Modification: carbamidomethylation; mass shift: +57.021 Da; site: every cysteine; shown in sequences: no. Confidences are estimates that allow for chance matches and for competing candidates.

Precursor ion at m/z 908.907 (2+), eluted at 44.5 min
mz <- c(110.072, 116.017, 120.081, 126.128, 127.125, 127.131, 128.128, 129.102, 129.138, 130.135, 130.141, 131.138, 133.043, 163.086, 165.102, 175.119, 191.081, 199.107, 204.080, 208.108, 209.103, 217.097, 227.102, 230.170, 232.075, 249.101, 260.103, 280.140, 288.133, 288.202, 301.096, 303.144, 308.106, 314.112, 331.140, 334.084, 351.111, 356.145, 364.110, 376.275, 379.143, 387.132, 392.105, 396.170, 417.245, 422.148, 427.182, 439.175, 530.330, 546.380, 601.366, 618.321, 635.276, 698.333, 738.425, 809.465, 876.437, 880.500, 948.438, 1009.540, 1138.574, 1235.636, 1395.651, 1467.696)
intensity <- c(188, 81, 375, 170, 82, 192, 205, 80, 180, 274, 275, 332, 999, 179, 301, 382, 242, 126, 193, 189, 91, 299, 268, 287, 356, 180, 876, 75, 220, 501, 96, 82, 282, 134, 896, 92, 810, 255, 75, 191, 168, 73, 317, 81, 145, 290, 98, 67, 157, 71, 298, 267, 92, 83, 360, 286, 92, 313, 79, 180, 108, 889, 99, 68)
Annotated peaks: 175.12 is y1+, 288.20 is y2+, 417.25 is y3+, 530.33 is y4+, 601.37 is y5+, 738.43 is y6+, 809.47 is y7+, 880.50 is y8+, 1009.54 is y9+, 1138.57 is y10+, 1235.64 is y11+, 618.32 is y11++, 698.33 is y12++, 191.08 is b1+, 351.11 is b2+, 422.15 is b3+, 163.09 is a1+, 280.14 is int(AAH), 356.15 is int(PEE), 387.13 is int(CPE), 392.11 is int(CAC), 427.18 is int(PEEA), 635.28 is int(PEEAAH), 110.07 is immonium H, 120.08 is immonium F, 133.04 is immonium C(cam)
Sequences that fit:
1. (carb)-FCACPEEAAHALELR | 99%
Elemental formula: C76H117N23O25S2; Theoretical neutral mass: 1815.8032 Da; Cleavages seen: 14 of 14; Source protein: Serine--tRNA ligase, mitochondrial (SARS2, Q9NP81); Residues: 63-77; Taxon: Homo sapiens; Observed mass: 1815.799 Da; Residues the ladder does not order: none

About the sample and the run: The analysed material came from Homo sapiens. The digest was prepared with trypsin. The fragmentation method was HCD.